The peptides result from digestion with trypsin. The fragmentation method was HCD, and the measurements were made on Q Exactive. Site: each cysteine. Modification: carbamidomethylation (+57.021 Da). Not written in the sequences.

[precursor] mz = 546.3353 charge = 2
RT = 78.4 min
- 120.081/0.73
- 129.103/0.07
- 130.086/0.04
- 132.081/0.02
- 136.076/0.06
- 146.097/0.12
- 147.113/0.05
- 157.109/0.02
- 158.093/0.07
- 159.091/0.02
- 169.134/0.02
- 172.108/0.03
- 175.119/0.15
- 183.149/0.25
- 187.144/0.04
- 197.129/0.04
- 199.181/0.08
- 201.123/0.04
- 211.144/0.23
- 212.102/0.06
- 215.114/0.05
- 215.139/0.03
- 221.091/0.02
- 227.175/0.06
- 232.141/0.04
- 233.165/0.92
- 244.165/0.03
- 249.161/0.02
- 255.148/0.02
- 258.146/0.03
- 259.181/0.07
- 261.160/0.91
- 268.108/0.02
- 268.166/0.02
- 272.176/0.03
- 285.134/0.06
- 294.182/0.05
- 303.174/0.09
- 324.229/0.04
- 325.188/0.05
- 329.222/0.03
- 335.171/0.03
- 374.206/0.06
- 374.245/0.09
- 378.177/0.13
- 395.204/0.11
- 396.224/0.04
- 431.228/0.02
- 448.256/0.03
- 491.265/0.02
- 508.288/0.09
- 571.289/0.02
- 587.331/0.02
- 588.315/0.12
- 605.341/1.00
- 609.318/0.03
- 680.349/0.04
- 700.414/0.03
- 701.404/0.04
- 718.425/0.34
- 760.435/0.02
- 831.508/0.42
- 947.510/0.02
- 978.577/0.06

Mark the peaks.
- y1 +R, 175.119
- y2 +G, 232.141
- y3 +Y, 395.204
- y4 +L, 508.288
- y5 +P, 605.341
- y5²⁺, 303.174
- y6 +L, 718.425
- y7 +I, 831.508
- y8 +F, 978.577
- b2 +LF, 261.160
- b3 +I, 374.245
- y1-H2O, 157.109
- y1-NH3, 158.093
- y2-NH3, 215.114
- y3-NH3, 378.177
- y4-NH3, 491.265
- y5-NH3, 588.315
- y6-NH3, 701.404
- a2, 233.165
- internal LP-CO, 183.149
- internal IL-CO, 199.181
- internal LP, 211.144
- internal YG, 221.091
- internal IL, 227.175
- internal ILP, 324.229
- internal PLY, 374.206
- internal PLYG, 431.228
- imm(F), 120.081
- imm(Y), 136.076

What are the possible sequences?
LFILPLYGR, high

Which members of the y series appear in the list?
y1, y2, y3, y4, y5, y6, y7 and y8.